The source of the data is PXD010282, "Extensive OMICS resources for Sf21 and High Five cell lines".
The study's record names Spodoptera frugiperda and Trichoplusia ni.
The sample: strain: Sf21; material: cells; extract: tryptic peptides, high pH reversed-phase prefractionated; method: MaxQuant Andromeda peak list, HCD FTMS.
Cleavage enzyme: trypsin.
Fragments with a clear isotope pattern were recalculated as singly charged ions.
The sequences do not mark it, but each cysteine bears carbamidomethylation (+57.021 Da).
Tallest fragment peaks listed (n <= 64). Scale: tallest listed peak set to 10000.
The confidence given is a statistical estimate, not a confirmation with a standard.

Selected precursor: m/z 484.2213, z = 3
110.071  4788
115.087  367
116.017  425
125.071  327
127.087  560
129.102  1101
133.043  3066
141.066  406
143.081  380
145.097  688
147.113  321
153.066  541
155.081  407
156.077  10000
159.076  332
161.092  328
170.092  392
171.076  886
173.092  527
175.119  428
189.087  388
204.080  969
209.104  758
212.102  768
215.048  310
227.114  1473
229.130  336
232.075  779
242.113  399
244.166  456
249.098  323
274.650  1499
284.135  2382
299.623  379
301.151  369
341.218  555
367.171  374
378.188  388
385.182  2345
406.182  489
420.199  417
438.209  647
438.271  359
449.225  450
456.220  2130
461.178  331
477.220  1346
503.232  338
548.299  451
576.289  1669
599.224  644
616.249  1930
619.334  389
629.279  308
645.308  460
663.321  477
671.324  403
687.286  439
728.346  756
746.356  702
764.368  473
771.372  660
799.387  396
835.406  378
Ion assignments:
y1	156.077
y2	227.114
y3	284.135
y4	385.182
y5	456.220
y6	616.249
y7	687.286
b2	155.081
b4	406.182
b5	477.220
b6	576.289
b7	663.321
b8	764.368
b9	835.406
y2-H2O	209.104
y4-H2O	367.171
y5-H2O	438.209
y6-H2O^2+	299.623
b7-H2O	645.308
b8-H2O	746.356
a2	127.087
a4	378.188
a5	449.225
int. TG-H2O	141.066
int. TA-CO	145.097
int. TG	159.076
int. ST-CO	161.092
int. ST-H2O	171.076
int. TA	173.092
int. ST	189.087
int. AC-CO	204.080
int. PN	212.102
int. AC	232.075
int. ATGA	301.151
int. PNHA	420.199
imm H	110.071
imm C(cam)	133.043
Sequence: GPNHAVSTACATGAH
How sure: secure
Modifications: only the fixed ones | Molecular formula: C58H91N21O21S | Precursor error: +0.1 ppm | Cleavages seen: 12 of 14 | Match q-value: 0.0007 | Observed mass: 1449.642 Da | Specificity: one end was not made by the enzyme | Stretches of unproven order: G1-P2, N3-H4